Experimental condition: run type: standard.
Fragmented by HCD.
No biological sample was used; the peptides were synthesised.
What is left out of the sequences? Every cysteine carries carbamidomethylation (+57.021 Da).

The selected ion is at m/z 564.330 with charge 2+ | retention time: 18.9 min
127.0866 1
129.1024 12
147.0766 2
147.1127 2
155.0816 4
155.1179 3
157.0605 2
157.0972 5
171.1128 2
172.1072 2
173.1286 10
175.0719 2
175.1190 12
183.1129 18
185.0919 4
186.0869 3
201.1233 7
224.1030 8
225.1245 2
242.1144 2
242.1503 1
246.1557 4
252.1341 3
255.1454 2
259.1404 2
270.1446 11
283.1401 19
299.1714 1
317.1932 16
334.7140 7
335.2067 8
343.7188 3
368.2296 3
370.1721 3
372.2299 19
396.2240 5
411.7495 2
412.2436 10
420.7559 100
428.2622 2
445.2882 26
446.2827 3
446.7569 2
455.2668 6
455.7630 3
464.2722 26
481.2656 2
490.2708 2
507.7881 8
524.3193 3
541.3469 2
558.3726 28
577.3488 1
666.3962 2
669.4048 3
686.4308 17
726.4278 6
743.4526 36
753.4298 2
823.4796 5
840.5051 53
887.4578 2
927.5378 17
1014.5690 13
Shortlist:
1. LSSPGQLKAAR, 99%
Calculated mass: 1126.6459 Da; Backbone bonds with an ion: 10 of 10; Measured neutral mass: 1126.645 Da; Order not shown by the fragments: none
Interpreted peaks:
127.0866,PG-28 internal
147.0766,SS-28 internal
155.0816,PG internal
157.0605,SS-18 internal
157.0972,SP-28 internal
173.1286,a2
175.0719,SS internal
175.1190,y1
183.1129,b2-18
185.0919,SP internal
186.0869,GQ internal
201.1233,b2
224.1030,SPG-18 internal
242.1144,SPG internal
242.1503,QL internal
246.1557,y2
270.1446,b3-18
283.1401,PGQ internal
299.1714,GQL internal
317.1932,y3
335.2067,y6-17^2+
343.7188,y6^2+
370.1721,SPGQ internal
372.2299,y7^2+
396.2240,PGQL internal
412.2436,y8-17^2+
420.7559,y8^2+
428.2622,y4-17
445.2882,y4
455.2668,y9-18^2+
455.7630,y9-17^2+
464.2722,y9^2+
507.7881,y10^2+
524.3193,PGQLK internal
541.3469,y5-17
558.3726,y5
669.4048,y6-17
686.4308,y6
726.4278,y7-17
743.4526,y7
823.4796,y8-17
840.5051,y8
927.5378,y9
1014.5690,y10